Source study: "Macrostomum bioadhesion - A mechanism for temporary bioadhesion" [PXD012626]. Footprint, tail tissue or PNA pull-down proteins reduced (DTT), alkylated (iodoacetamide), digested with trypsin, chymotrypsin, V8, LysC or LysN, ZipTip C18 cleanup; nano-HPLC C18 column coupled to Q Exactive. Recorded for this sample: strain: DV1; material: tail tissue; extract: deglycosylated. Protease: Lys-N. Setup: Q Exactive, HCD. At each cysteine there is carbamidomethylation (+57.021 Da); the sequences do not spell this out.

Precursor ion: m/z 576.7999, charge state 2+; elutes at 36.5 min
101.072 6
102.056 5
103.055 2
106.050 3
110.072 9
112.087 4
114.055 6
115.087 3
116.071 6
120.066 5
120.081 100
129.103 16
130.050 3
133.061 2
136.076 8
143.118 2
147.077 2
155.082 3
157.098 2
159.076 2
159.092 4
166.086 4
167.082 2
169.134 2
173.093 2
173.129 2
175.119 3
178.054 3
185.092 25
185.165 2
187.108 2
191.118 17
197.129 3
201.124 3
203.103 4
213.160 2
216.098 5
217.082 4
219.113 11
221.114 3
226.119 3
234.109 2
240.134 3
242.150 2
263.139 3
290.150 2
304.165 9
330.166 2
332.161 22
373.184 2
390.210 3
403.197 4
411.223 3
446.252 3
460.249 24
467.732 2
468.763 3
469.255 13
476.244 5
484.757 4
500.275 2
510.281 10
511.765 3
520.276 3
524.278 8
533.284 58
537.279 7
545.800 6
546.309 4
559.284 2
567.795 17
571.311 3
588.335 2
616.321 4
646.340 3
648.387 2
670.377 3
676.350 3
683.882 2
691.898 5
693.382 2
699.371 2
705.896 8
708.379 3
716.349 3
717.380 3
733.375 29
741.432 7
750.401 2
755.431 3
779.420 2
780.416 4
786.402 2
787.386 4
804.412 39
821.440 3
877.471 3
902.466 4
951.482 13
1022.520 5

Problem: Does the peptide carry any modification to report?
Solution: Yes, as follows: acetylation on the N-terminus.

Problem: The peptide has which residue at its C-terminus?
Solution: S, that is, serine.

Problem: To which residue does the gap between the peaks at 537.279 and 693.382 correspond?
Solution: The interval measures 156.103 and matches arginine (R), residue mass 156.101.

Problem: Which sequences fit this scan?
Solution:
  (ac)-AAFAGRFRQS | very high, 99%

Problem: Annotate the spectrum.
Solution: {"101.072": "imm Q", "106.050": "y1", "112.087": "imm R-NH3", "114.055": "b1", "120.081": "imm F", "157.098": "a2", "167.082": "b2-H2O", "185.092": "b2", "191.118": "AF-CO internal", "216.098": "y2-H2O", "217.082": "y2-NH3", "219.113": "AF internal", "234.109": "y2", "290.150": "AFA internal", "304.165": "a3", "332.161": "b3", "373.184": "y3-NH3", "390.210": "y3", "403.197": "b4", "411.223": "y7++", "460.249": "b8++", "476.244": "y8-NH3++", "484.757": "y8++", "511.765": "y9-NH3++", "520.276": "y9++", "524.278": "b9++", "537.279": "y4", "567.795": "prec-H2O++", "588.335": "RFRQ internal", "616.321": "b6", "676.350": "y5-NH3", "693.382": "y5", "733.375": "y6-NH3", "750.401": "y6", "804.412": "y7-NH3", "821.440": "y7", "902.466": "b8-NH3", "951.482": "y8-NH3", "1022.520": "y9-NH3"}

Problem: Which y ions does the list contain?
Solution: y1, y2, y3, y4, y5, y6, y7, y8 and y9.

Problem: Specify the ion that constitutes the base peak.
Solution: m/z 120.081 = imm F; the immonium ion of phenylalanine.